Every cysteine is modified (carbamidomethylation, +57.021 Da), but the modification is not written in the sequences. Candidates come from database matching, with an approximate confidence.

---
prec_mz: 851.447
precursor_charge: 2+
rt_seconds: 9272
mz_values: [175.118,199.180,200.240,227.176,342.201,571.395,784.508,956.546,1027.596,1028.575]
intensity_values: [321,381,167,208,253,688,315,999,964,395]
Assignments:
ion	m/z
y1 +R	175.12
y5	571.40
y7 +NV	784.51
y9 +GD	956.55
y10 +A	1027.60
b2 +IL	227.18
b3 +D	342.20
a2	199.18
Top hit: ILDEGM(ox)AGDNVGLLLR
Confidence in the match: more likely than not
Runners-up: LLDEGM(ox)AGDNVGLLLR - less likely
Measured neutral mass: 1700.879 Da

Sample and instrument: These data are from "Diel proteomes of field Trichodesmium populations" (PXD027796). Recorded for this sample: organism: Trichodesmium; material: colonies of mixed morphology; setting: open ocean surface, subtropical Atlantic; extract: SDS protein extract, tryptic digest. The protease used was trypsin. Run on Q Exactive HF.